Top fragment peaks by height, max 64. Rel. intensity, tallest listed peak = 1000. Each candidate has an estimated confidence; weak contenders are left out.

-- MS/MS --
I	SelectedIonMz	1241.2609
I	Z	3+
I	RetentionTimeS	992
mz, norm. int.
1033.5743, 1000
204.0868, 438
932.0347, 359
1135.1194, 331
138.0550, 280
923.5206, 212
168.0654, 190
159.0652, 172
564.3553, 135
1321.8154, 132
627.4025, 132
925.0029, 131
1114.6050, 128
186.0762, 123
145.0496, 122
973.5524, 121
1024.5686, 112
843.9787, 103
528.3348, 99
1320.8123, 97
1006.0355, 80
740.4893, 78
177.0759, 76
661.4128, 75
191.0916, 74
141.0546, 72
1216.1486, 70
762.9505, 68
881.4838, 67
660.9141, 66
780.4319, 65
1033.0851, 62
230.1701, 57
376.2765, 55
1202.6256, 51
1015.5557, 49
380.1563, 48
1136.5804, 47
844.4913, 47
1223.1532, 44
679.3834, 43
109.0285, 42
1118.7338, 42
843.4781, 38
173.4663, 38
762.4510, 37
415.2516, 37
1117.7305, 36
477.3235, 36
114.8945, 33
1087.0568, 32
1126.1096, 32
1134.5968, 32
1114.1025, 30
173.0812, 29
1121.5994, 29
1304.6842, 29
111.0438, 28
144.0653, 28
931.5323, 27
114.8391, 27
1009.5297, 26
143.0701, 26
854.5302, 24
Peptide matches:
1) [TMT6plex]-GGAIVLNQTTDSTK[TMT6plex] with an N-glycan of about 1858 Da, composition not settled, taking the precursor as the M+1 isotope peak	0.90
Precursor neutral mass: 3720.761 Da
Assignments:
* 138.0550 = ox HexNAc fragment
* 144.0653 = ox HexNAc fragment
* 168.0654 = ox HexNAc-2H2O
* 186.0762 = ox HexNAc-H2O
* 204.0868 = ox HexNAc
* 230.1701 = intact tag
* 376.2765 = y1
* 415.2516 = b3
* 477.3235 = y2
* 528.3348 = b4
* 564.3553 = y3
* 627.4025 = b5
* 679.3834 = y4
* 740.4893 = b6
* 780.4319 = y5
* 854.5302 = b7
* 881.4838 = y6
* 932.0347 = Y0++
* 1009.5297 = y7
* 1033.5743 = Y1++
* 1135.1194 = Y2++
* 1216.1486 = Y3++

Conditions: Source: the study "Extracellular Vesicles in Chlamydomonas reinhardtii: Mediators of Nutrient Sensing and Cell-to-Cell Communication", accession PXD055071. Sample organism: Chlamydomonas reinhardtii. Peptides were produced with trypsin as the protease. Mass spectrometer: Orbitrap Fusion. Fragmentation method: HCD.